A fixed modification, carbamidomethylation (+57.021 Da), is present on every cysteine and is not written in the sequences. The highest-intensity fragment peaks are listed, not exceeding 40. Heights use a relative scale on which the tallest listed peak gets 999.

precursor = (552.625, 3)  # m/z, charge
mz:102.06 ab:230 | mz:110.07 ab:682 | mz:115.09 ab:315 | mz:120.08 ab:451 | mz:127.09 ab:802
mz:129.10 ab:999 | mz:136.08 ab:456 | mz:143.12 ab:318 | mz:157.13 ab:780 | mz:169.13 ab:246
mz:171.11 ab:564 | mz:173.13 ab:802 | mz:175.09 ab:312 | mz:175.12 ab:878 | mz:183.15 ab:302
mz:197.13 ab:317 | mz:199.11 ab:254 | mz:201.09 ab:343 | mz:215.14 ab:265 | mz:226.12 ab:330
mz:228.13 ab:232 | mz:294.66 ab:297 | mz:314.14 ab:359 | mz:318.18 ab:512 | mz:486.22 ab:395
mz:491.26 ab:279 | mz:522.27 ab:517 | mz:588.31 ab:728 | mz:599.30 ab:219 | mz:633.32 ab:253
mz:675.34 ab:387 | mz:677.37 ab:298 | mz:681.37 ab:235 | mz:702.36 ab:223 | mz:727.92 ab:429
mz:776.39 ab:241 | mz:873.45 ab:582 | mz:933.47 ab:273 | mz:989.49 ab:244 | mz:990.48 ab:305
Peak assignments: y1 at 175.12; y5 at 491.26; y6 at 588.31; y6++ at 294.66; y7 at 675.34; y8 at 776.39; y9 at 873.45; b6 at 599.30; a2 at 157.13; PTD internal at 314.14; PTDTA internal at 486.22
Candidate peptides: {"AIPTDTAIPTSPSAASR": "fairly high, 90%"}
PTMs: none
Calculated monoisotopic mass: 1654.8526 Da
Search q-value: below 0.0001
Species: Neurospora crassa
Residues whose order the peaks leave open: A1-T6, A7-I8, S13-S16

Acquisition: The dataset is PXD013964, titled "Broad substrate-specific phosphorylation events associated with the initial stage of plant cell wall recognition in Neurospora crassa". Organism(s): Neurospora crassa. Conditions of this sample: strain: FGSC 2489; genotype: wild type; medium: Vogel's salts, pre-grown on 2% sucrose; treatment: D-xylose; dose: 2 mM; time: 2 minute. Proteolytic enzyme: trypsin. Measured on Q Exactive.